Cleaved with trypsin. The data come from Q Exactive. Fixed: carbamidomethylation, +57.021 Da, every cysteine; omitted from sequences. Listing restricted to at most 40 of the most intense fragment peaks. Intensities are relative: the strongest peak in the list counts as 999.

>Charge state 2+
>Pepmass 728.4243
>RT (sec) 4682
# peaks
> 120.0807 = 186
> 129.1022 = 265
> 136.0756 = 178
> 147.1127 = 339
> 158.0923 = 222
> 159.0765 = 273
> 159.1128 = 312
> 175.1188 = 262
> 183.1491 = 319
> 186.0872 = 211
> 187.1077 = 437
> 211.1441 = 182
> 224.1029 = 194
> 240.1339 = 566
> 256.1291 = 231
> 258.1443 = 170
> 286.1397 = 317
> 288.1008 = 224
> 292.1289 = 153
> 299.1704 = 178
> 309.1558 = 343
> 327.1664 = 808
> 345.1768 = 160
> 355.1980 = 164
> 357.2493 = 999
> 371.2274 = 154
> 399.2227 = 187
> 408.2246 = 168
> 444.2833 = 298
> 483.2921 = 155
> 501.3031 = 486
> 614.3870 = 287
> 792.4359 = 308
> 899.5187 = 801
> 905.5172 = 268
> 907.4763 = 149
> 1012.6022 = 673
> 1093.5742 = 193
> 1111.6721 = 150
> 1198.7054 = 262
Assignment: ASVSVLGDILGSPIK
Conf.: 99%
Modified residues: none
Molecular formula: C65H114N16O21
Precursor error: -0.3 ppm
Share of listed intensity explained: 72%
Bonds covered: 10 of 14
Observed mass: 1454.834 Da
Stretches of unproven order: A1-S2, G7-I9, P13-I14
Peak identities:
  357.2493 y3
  327.1664 b4-18
  899.5187 y9
  1012.6022 y10
  240.1339 b3-18
  501.3031 y5
  187.1077 int(SV)
  147.1127 y1
  183.1491 int(PI-28)
  286.1397 int(LGD)
  159.1128 int(SV-28)
  444.2833 y4
  614.3870 y6
  159.0765 b2
  129.1022 y1-18
  1198.7054 y12
  399.2227 int(LGDI)
  211.1441 int(PI)
  258.1443 b3
  355.1980 int(LGSP)
  345.1768 b4
  483.2921 y5-18
  371.2274 int(ILGS)
  1111.6721 y11